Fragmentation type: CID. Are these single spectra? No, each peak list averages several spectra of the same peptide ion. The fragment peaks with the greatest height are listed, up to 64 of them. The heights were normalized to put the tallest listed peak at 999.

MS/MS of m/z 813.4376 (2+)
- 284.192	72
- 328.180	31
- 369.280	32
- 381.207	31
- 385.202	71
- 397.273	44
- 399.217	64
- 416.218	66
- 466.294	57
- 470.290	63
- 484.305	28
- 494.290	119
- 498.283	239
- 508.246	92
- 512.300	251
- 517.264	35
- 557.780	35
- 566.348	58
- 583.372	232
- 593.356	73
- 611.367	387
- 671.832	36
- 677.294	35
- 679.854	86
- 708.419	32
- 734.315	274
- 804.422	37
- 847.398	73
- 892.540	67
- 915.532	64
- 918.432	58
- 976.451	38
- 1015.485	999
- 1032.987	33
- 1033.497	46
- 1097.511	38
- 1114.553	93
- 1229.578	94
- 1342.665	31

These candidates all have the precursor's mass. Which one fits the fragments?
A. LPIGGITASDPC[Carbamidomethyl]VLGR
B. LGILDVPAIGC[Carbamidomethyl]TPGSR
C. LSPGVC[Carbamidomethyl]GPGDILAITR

Choose B, LGILDVPAIGC[Carbamidomethyl]TPGSR. Match counts for b and y ions: 0 for A, 19 for B and 0 for C.

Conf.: high, 99%
Fragment matches:
m/z 416.218: y4
m/z 517.264: y5
m/z 677.294: y6
m/z 734.315: y7
m/z 847.398: y8
m/z 918.432: y9
m/z 1015.485: y10
m/z 508.246: y10^2
m/z 1114.553: y11
m/z 557.780: y11^2
m/z 1229.578: y12
m/z 1342.665: y13
m/z 671.832: y13^2
m/z 284.192: b3
m/z 397.273: b4
m/z 512.300: b5
m/z 611.367: b6
m/z 708.419: b7
m/z 892.540: b9
m/z 494.290: b5-H2O
m/z 593.356: b6-H2O
m/z 369.280: a4
m/z 484.305: a5
m/z 583.372: a6
m/z 804.422: precursor-H2O^2
m/z 328.180: int LDV
m/z 399.217: int GILD